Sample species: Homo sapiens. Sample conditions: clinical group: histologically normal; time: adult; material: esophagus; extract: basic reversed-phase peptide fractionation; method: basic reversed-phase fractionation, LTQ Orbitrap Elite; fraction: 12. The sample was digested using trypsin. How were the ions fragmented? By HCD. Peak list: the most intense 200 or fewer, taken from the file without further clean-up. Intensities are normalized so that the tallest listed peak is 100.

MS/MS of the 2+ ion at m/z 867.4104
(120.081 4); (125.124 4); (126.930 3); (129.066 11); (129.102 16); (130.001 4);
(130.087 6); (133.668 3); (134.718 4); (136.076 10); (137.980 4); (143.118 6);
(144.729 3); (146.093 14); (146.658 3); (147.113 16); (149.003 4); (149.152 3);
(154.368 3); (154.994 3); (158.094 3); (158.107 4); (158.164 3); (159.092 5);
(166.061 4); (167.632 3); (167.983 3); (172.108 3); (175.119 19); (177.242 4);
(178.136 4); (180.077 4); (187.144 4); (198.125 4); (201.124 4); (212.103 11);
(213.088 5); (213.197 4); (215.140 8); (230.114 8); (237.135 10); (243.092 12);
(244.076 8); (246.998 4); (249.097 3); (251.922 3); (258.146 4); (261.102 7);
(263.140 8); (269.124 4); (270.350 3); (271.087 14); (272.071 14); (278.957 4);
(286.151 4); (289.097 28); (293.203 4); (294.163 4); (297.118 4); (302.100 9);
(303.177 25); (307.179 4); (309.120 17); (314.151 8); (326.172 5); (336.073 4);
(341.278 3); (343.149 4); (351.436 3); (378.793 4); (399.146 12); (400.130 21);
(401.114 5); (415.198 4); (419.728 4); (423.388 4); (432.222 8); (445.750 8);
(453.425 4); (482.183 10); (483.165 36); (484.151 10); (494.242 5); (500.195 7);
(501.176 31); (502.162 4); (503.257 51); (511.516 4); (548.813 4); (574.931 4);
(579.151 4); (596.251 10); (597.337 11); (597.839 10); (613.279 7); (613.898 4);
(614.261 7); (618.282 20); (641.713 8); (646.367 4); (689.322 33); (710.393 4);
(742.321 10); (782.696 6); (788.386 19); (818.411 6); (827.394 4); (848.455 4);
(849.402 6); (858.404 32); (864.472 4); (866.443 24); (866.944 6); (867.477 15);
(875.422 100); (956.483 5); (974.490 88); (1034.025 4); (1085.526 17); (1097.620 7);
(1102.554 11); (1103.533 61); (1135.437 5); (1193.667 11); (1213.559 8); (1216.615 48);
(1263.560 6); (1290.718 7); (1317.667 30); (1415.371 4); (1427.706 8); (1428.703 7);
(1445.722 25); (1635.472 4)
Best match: QC[Carbamidomethyl]QTLQ[Deamidated]VSVADAEQR
ID confidence: 0.99
Next best: none close
Mods: carbamidomethylation on C2 and deamidation on Q6
Formula: C69H116N22O28S
Calculated monoisotopic mass: 1732.8050 Da
Matched intensity: 57%
Backbone bonds with an ion: 13 of 14
Organism: Homo sapiens
Precursor neutral mass: 1732.806 Da
Peak assignments:
y8: 875.422
y9: 974.490
y10: 1103.533
y4: 503.257
y11: 1216.615
y6: 689.322
precursor-H2O^2+: 858.404
b4-NH3: 501.176
y12: 1317.667
b2: 289.097
y2: 303.177
y13: 1445.722
b3-NH3: 400.130
y5: 618.282
y1: 175.119
y7: 788.386
y10-H2O: 1085.526
b2-NH3: 272.071
b2-H2O: 271.087
b3-H2O: 399.146
QT-H2O internal: 212.103
b6-H2O: 742.321
y13-H2O: 1427.706
TL internal: 215.140
y3: 432.222
QT internal: 230.114
b11-H2O: 1213.559
y13-H2O isotope: 1428.703
b5-H2O: 613.279
a2: 261.102
b5-NH3: 614.261
b4-H2O: 500.195
y9-H2O: 956.483
y2-NH3: 286.151
y3-NH3: 415.198
TL-CO internal: 187.144
SVA internal: 258.146
y1-NH3: 158.094